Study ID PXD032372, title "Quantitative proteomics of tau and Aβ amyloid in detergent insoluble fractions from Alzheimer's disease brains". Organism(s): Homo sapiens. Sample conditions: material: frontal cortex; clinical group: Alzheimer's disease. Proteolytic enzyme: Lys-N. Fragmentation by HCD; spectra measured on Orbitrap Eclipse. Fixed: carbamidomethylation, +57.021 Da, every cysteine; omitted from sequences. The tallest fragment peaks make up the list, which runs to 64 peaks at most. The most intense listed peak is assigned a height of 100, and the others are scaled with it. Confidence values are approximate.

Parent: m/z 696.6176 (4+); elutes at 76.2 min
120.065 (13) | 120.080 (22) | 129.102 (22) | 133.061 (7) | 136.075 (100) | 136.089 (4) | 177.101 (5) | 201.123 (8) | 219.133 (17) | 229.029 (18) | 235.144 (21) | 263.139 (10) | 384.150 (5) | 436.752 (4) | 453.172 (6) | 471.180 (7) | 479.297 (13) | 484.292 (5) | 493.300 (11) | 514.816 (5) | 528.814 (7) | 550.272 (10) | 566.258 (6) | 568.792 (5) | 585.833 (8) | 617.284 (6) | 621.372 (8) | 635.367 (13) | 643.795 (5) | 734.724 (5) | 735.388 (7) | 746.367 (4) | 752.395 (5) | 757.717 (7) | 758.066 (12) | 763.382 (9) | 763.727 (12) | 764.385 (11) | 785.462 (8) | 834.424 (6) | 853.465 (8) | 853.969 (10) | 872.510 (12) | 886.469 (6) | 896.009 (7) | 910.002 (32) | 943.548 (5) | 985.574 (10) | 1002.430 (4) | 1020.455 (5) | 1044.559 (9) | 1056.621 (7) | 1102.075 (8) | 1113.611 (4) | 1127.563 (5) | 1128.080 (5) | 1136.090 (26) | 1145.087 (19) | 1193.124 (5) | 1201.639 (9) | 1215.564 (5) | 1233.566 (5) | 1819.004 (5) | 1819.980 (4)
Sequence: KGPKGLGFSIAGGVGNQHIPGDNSIYVT [0.99]
Modifications: none; Elemental formula: C124H195N35O38; Calculated mass: 2782.4402 Da; Precursor mass error: +0.4 ppm; Share of listed intensity explained: 66%; Bond coverage: 15 of 27; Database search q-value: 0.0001; Observed mass: 2782.441 Da; Order taken from the database: K1-P3, K4-F8, G15-H18, P20-D22
Identified fragments: y1 at 120.065, immonium F at 120.080, immonium Y at 136.075, y2-H2O at 201.123, y2 at 219.133, int YV-CO at 235.144, int YV at 263.139, int PGDN at 384.150, b9(2+) at 436.752, int PGDNS at 471.180, b10-H2O(2+) at 484.292, b10(2+) at 493.300, b11(2+) at 528.814, b13(2+) at 585.833, b7-NH3 at 621.372, b14(2+) at 635.367, b23(3+) at 734.724, b24(3+) at 763.727, b8 at 785.462, y25(3+) at 834.424, b18(2+) at 853.465, b18(2+) iso1 at 853.969, b9 at 872.510, b19(2+) at 910.002, b10 at 985.574, b22(2+) at 1044.559, b11 at 1056.621, b24-H2O(2+) at 1136.090, b24(2+) at 1145.087, b25-NH3(2+) at 1193.124, b25(2+) at 1201.639, b19 at 1819.004